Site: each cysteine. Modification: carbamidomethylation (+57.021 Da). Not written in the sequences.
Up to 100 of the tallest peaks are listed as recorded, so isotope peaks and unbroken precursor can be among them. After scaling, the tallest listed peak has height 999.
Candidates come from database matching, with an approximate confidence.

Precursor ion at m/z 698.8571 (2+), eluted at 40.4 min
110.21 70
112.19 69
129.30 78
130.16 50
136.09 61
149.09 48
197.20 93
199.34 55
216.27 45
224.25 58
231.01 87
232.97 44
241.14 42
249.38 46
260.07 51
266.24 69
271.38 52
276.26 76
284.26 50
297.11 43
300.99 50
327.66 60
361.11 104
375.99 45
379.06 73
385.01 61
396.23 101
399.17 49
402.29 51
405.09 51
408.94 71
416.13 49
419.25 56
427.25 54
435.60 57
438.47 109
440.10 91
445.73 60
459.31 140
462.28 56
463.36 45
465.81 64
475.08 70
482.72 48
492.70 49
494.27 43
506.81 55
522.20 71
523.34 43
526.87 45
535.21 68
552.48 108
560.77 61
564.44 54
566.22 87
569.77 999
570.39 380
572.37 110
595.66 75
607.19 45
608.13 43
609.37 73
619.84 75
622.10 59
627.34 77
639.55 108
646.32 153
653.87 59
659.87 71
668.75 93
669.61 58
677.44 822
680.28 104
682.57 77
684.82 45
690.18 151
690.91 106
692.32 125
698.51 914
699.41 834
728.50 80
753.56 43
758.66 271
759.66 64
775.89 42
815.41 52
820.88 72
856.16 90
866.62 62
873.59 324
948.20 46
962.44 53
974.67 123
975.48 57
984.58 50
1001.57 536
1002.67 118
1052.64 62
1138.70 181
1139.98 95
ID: (carb)-SKHQDWLNAVR (prob. 0.80)
Fragment assignments: 459.31 [y4], 572.37 [y5], 758.66 [y6], 873.59 [y7], 1001.57 [y8], 1138.70 [y9], 569.77 [y9(2+)], 396.23 [b3], 1052.64 [b8], 984.58 [y8-NH3], 241.14 [b2-H2O], 690.18 [prec-H2O(2+)], 110.21 [imm H], 759.66 [y6 M+1], 1002.67 [y8 M+1]

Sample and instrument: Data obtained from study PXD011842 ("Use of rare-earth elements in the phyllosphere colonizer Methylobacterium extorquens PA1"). Sample origin: Methylorubrum extorquens PA1. Recorded for this sample: strain: PA1; material: bacterial cells. The digestion used trypsin. Run on Orbitrap Fusion, fragmented with HCD. Fragment masses are of low resolution, good to about 0.5 m/z.